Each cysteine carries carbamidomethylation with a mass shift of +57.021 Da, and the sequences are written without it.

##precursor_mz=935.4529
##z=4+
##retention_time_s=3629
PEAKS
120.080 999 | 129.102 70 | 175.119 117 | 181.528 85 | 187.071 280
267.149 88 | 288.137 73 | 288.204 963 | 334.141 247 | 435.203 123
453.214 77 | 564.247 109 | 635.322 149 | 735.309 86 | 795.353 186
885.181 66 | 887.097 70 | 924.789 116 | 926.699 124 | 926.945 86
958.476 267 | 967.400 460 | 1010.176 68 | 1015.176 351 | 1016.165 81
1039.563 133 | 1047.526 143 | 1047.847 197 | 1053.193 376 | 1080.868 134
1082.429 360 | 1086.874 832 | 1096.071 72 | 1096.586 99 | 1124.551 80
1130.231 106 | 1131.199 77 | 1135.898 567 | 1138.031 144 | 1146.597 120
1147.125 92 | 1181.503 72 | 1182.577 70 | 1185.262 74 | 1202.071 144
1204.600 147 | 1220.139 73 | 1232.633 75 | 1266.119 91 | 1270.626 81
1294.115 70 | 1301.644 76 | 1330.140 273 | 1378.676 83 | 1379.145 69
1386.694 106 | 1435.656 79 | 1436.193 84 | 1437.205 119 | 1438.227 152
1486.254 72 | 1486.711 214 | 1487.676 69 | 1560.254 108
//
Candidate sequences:
- EGFFTNGLTLGAKKCSVIRDSLYVDGDCTMDIR	firm, 99%
Mods: only the fixed ones | Elemental formula: C160H256N44O53S3 | Monoisotopic mass: 3737.7852 Da | Precursor mass error: -0.7 ppm | Bond coverage: 18 of 32 | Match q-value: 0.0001 | Protein match: Profilin-2 (PFN2, P35080) | Position in protein: 57-89 | Taxon: Homo sapiens | Residues the ladder does not order: E1-G2, G7-L8, T9-L10, C15-Y23, G26-D27, T29-D31
Assignments:
m/z 120.08: imm F
m/z 175.12: y1
m/z 187.07: b2
m/z 288.20: y2
m/z 334.14: b3
m/z 453.21: int. GFFT
m/z 564.25: b5-18
m/z 635.32: y5
m/z 735.31: b7-18
m/z 795.35: y6
m/z 887.10: y23^3
m/z 958.48: y25^3
m/z 967.40: y8
m/z 1015.18: y27^3
m/z 1053.19: y28^3
m/z 1082.43: y9
m/z 1086.87: y29^3
m/z 1135.90: y30^3
m/z 1138.03: y19^2
m/z 1181.50: y10
m/z 1202.07: y20^2
m/z 1266.12: y21^2
m/z 1301.64: y22^2
m/z 1330.14: y23^2
m/z 1386.69: b25^2
m/z 1437.21: y25^2

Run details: Material from Homo sapiens was analysed. Proteolysis: trypsin. MS instrument: Orbitrap Eclipse | fragmentation: HCD.